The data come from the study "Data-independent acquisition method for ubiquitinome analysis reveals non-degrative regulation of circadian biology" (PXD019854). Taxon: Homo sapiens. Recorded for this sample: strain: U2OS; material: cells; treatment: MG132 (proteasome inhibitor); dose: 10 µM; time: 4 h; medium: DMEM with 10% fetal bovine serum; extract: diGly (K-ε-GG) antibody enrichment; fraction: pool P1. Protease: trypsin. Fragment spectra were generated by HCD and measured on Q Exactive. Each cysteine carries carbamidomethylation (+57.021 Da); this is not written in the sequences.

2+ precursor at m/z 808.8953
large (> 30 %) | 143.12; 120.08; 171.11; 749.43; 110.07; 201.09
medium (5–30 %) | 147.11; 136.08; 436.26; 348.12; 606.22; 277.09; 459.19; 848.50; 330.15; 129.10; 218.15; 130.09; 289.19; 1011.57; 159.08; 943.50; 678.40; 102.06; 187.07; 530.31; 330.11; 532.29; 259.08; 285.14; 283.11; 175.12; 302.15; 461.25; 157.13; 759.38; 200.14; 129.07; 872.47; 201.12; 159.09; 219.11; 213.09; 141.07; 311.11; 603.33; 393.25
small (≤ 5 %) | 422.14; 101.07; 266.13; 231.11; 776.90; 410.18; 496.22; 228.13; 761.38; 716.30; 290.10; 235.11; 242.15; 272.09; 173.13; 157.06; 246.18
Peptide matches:
1) (-17.03)-QFAEM(+15.99)YVAK(+114.04)FAAK (prob. 0.99)
Modified residues: cyclisation to pyroglutamate on the N-terminus, oxidation on M5 and a diglycine remnant of ubiquitin on K9; Calculated mass: 1615.7705 Da; Observed mass: 1615.776 Da; Residues the ladder does not order: Q1-A3
Labelled peaks: 120.08: imm. F, 749.43: y6, 147.11: y1, 136.08: imm. Y, 436.26: y4, 348.12: int AEM(+15.99), 606.22: b5, 459.19: b4, 848.50: y7, 330.15: b3, 129.10: y1-H2O, 218.15: y2, 130.09: y1-NH3, 289.19: y3, 1011.57: y8, 678.40: y5, 102.06: imm. E, 330.11: int AEM(+15.99)-H2O, 532.29: int AK(+114.04)FA, 302.15: a3, 461.25: int AK(+114.04)F, 200.14: y2-H2O, 201.12: y2-NH3, 101.07: imm. Q, 231.11: a2, 776.90: parent-CH4SO²⁺, 410.18: int M(+15.99)YV